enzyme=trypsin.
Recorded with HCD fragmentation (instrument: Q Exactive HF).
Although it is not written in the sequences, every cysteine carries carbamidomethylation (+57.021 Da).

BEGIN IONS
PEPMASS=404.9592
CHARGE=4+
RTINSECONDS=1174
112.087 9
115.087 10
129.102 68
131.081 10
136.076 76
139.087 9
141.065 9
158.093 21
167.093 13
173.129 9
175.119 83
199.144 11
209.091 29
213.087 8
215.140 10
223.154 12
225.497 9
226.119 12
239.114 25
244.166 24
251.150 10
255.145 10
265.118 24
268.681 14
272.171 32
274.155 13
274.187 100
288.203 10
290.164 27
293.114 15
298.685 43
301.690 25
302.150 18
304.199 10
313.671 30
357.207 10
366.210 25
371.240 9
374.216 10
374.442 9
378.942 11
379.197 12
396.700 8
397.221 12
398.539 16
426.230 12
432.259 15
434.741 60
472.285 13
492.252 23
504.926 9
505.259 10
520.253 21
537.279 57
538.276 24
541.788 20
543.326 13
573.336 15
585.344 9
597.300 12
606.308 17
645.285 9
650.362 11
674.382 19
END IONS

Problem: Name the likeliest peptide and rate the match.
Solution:
1) NKYEVDHETGRIR (confidence 99%)

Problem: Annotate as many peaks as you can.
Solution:
mz,ion
112.09,imm. R-NH3
136.08,imm. Y
158.09,y1-NH3+
175.12,y1+
226.12,b2-NH3+
288.20,y2+
290.16,y7+++
301.69,y5++
357.21,y6-H2O++
366.21,y6++
426.23,y7-NH3++
434.74,y7++
492.25,y8++
541.79,y9++
585.34,y5-NH3+
597.30,y10-H2O++
606.31,y10++

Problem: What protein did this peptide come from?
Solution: Inorganic pyrophosphatase (ppa, A0ABY6IHV6), residues 15 to 27.

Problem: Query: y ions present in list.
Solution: y1, y2, y5, y6, y7, y8, y9 and y10.